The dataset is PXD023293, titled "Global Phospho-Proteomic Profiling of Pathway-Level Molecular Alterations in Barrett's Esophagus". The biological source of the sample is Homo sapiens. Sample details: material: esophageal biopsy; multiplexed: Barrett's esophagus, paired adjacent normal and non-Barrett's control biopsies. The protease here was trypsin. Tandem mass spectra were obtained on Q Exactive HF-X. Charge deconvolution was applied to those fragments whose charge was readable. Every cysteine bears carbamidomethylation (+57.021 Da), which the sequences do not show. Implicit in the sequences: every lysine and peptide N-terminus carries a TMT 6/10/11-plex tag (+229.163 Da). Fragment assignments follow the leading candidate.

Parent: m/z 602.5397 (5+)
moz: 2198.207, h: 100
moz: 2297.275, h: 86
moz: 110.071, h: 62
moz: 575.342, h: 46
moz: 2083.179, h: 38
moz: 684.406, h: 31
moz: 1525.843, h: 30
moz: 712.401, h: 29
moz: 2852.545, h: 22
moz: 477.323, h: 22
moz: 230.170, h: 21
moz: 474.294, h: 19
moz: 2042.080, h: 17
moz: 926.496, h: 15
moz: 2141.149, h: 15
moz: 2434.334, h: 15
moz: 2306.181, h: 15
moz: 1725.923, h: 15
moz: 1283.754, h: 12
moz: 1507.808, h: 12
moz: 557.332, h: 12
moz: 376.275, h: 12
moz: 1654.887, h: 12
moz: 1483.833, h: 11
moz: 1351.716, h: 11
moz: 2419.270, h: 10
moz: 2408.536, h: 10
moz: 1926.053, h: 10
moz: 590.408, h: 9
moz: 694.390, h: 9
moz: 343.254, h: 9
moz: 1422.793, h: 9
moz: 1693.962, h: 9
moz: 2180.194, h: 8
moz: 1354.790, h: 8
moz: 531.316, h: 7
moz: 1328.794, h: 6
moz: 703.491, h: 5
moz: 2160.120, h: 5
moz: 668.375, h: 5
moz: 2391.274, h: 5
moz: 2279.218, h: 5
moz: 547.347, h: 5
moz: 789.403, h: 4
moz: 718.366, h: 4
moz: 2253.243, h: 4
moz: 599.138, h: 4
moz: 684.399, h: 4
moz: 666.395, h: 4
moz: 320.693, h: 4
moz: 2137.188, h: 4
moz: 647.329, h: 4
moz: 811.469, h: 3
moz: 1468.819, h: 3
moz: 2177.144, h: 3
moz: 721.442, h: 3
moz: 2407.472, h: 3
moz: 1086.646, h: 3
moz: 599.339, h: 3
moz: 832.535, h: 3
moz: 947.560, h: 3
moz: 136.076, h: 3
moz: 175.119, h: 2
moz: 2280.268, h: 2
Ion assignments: 376.275 y1 +K, 477.323 y2 +T, 590.408 y3 +L, 703.491 y4 +L, 832.535 y5 +E, 947.560 y6 +D, 1468.819 y10, 1525.843 y11 +G, 1654.887 y12 +E, 1725.923 y13 +A, 2083.179 y14 +K, 2198.207 y15 +D, 2297.275 y16 +V, 2434.334 y17 +H, 343.254 b1 +L, 474.294 b2 +M, 575.342 b3 +T, 712.401 b4 +H, 811.469 b5 +V, 926.496 b6 +D, 1283.754 b7 +K, 1354.790 b8 +A, 1483.833 b9 +E, 2177.144 b15, 2306.181 b16 +E, 2419.270 b17 +L, 2180.194 y15-H2O, 557.332 b3-H2O, 694.390 b4-H2O, 2160.120 b15-NH3, 547.347 a3, 684.406 a4, 2391.274 a17, 599.138 parent-NH3(5+), 110.071 H immonium, 136.076 Y immonium, 230.170 intact tag, 599.339 parent-NH3(5+) 13C
Peptide: LMTHVDKAEGTTYRDELLTK
Confidence: very high
Molecular formula: C124[13C]12H225N30[15N]3O40S
Mass error: +0.0 ppm
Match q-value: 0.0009
Protein match: AP-3 complex subunit delta-1 (AP3D1, O14617)
Protein positions: 380-399
Stretches of unproven order: T11-R14